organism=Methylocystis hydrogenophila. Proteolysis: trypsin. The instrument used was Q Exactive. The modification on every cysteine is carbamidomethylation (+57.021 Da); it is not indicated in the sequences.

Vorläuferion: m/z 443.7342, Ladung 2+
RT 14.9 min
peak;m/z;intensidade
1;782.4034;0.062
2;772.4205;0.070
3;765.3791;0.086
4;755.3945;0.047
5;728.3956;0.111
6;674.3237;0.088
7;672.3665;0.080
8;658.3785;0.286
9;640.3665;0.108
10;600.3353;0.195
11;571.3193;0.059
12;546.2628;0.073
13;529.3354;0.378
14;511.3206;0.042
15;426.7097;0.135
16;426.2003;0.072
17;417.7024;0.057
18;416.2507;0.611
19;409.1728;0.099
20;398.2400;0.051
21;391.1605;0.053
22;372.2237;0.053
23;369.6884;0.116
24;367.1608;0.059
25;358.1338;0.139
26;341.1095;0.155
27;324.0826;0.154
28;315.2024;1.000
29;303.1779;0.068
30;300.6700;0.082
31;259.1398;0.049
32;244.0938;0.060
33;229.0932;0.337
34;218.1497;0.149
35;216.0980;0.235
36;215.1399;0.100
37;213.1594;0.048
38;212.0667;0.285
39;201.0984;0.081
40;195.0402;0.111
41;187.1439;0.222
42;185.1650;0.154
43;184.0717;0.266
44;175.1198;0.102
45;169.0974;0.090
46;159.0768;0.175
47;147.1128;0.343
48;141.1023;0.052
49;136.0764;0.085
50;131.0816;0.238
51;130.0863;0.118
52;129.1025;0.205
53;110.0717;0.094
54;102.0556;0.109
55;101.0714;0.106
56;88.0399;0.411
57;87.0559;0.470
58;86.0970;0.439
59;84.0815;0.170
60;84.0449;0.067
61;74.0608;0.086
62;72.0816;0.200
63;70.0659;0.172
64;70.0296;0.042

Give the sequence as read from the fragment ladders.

Precursor record: m/z 443.7342 | charge 2+ | neutral mass 885.454 Da.

Take water plus a proton (19.018) as the start and read the y series from the C-terminus:
y1 147.1128: +128.0950 = K
y2 218.1497: +71.0369 = A
y3 315.2024: +97.0527 = P
y4 416.2507: +101.0483 = T
y5 529.3354: +113.0847 = L/I
y6 658.3785: +129.0431 = E
y7 772.4205: +114.0420 = N
Gap from the last y ion to MH+: 114.04 = N

With a proton (1.007) as the starting point, the b ladder from the N-terminus reads:
b2 229.0932: +228.0859 = a gap consistent with M + P, or N + N
b3 358.1338: +129.0406 = E

It matches NNEITPAK, which is 885.456 Da by calculation. The ladders do not distinguish L from I.

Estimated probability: 0.99
Marked peaks:
mz,ion
70.0659,Imm-P
74.0608,Imm-T
84.0449,Imm-E-H2O
84.0815,Imm-K-NH3
86.0970,Imm-L/I
87.0559,a(1)
102.0556,Imm-E
129.1025,y(1)-H2O
130.0863,y(1)-NH3
141.1023,internal PA-CO
147.1128,y(1)
169.0974,internal PA
187.1439,internal IT-CO
201.0984,a(2)
212.0667,b(2)-NH3
215.1399,internal IT
216.0980,internal NE-CO
218.1497,y(2)
229.0932,b(2)
244.0938,internal NE
315.2024,y(3)
341.1095,b(3)-NH3
358.1338,b(3)
398.2400,y(4)-H2O
416.2507,y(4)
511.3206,y(5)-H2O
529.3354,y(5)
640.3665,y(6)-H2O
658.3785,y(6)
755.3945,y(7)-NH3
772.4205,y(7)